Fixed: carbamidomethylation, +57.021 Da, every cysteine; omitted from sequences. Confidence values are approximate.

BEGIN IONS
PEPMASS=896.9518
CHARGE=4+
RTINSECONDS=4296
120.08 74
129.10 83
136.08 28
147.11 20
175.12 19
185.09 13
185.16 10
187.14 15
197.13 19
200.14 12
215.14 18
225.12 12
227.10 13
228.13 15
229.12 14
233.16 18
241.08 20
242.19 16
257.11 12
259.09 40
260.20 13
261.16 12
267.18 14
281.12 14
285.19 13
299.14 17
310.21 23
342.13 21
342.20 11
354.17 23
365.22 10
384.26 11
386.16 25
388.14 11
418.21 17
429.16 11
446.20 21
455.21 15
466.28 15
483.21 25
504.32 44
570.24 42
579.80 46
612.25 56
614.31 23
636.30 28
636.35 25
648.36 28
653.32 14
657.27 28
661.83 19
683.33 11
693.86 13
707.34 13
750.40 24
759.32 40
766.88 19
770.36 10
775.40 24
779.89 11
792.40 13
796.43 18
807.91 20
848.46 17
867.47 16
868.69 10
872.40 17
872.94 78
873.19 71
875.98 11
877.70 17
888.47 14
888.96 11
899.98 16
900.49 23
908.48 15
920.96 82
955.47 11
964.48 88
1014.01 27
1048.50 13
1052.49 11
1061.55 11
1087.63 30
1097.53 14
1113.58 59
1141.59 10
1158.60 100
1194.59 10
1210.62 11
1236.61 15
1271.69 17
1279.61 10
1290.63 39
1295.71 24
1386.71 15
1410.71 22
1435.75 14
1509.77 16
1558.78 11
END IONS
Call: [Gln->pyro-Glu]-QLEEEFLKIPSNFVSPEDLDIPGHASKDRYK
ID confidence: confident, 99%
PTMs: cyclisation to pyroglutamate on the N-terminus; Precursor error: -1.5 ppm; Explained intensity: 63%; Bond coverage: 21 of 30
Marked peaks: imm(F) (120.08), y1-H2O (129.10), imm(Y) (136.08), y1 (147.11), int PS (185.09), a2 (197.13), b2 (225.12), int PE (227.10), int DL (229.12), int FL-CO (233.16), int EE-H2O (241.08), int LK (242.19), int EE (259.09), int FL (261.16), int PSN-H2O (281.12), int PSN (299.14), int PED (342.13), int LDI (342.20), b3 (354.17), int EEE (388.14), int SPED (429.16), int PSNF (446.20), a4 (455.21), y3 (466.28), b4 (483.21), int PEDLD (570.24), y10 2+ (579.80), b5 (612.25), y16 3+ (614.31), y11 2+ (636.35), int PEDLDI (683.33), y12 2+ (693.86), y13 2+ (750.40), b6 (759.32), b13 2+ (779.89), y21 3+ (792.40), y6 (796.43), y14 2+ (807.91), y7 (867.47), b7 (872.40), b15 2+ (872.94), y16 2+ (920.96), y17-H2O 2+ (955.47), y17 2+ (964.48), y18 2+ (1014.01), y9 (1061.55), b9 (1113.58), y10-NH3 (1141.59), y10 (1158.60), y22 2+ (1236.61), y11 (1271.69), y12 (1386.71), b13 (1558.78)

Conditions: In terms of species, the sample is from Homo sapiens. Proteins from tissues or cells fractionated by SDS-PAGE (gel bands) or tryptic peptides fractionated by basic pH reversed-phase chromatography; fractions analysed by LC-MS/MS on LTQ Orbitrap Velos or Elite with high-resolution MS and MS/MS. Conditions of this sample: clinical group: histologically normal; time: adult; material: natural killer cells; extract: basic reversed-phase peptide fractionation; method: basic reversed-phase fractionation, LTQ Orbitrap Elite; fraction: 17. Cleaved with trypsin. Fragmented by HCD.